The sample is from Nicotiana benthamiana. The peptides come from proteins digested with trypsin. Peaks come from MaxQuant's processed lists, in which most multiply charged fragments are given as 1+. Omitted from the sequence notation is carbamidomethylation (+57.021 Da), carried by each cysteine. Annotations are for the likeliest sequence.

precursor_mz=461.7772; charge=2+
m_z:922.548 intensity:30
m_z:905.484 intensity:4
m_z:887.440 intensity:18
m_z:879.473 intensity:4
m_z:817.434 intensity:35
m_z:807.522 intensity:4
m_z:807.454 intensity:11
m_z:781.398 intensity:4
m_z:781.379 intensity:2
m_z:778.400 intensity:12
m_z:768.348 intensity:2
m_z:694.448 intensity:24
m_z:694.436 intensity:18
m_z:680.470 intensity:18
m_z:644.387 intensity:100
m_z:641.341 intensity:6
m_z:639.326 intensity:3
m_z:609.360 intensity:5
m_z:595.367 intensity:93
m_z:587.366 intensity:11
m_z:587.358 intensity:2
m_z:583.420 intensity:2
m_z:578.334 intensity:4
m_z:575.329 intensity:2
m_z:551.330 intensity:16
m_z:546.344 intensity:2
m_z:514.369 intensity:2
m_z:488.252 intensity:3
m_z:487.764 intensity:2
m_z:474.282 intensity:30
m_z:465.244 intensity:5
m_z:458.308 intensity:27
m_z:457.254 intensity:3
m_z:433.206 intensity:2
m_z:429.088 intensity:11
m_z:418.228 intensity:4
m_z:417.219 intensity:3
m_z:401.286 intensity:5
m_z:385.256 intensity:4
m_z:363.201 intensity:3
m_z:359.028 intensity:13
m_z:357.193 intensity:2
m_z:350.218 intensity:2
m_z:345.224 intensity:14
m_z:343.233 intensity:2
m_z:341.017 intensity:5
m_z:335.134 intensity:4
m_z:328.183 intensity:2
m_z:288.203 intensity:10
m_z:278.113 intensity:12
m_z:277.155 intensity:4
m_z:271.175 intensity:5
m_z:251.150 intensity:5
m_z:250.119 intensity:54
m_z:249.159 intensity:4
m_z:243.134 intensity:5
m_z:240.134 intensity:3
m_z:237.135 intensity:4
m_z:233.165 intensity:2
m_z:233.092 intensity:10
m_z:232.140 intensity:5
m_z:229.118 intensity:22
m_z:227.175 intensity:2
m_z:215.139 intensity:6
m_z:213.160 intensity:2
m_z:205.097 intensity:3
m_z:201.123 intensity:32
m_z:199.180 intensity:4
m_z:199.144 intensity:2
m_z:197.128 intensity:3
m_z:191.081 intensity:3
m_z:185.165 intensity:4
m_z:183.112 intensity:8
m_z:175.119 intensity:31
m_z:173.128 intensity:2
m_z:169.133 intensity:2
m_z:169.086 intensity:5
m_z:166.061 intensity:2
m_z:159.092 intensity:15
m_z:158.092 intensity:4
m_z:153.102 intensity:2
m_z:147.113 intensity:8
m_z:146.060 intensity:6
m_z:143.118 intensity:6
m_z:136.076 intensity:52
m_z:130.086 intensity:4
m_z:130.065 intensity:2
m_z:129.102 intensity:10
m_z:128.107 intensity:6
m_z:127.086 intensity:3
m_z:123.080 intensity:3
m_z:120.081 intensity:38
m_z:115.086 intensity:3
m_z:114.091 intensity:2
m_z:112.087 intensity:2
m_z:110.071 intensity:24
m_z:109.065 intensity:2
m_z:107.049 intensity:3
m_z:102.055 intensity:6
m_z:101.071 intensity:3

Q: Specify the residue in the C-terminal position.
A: R, that is, arginine.

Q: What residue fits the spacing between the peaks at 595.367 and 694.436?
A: Observed 99.069, residue mass 99.068, matched to valine (V).

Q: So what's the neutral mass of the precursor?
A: From (m/z − 1.00728) × 2 we get 921.540 Da.

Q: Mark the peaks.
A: y1 +R 175.119, y2 +G 232.140, y3 +L 345.224, y4 +L 458.308, y5 +H 595.367, y6 +V 694.436, y7 +L 807.522, b2 +DL 229.118, b3 +V 328.183, b4 +H 465.244, b5 +L 578.334, y1-NH3 158.092, a2 201.123, prec 922.548, internal LVH 350.218, immonium H 110.071, immonium R-NH3 112.087

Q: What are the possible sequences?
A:
- DLVHLLGR: very strong, 99%

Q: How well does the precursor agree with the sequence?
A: The computed m/z is 461.7771; the error is therefore +0.3 ppm.

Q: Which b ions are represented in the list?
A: b2, b3, b4 and b5.

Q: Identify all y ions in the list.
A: y1, y2, y3, y4, y5, y6 and y7.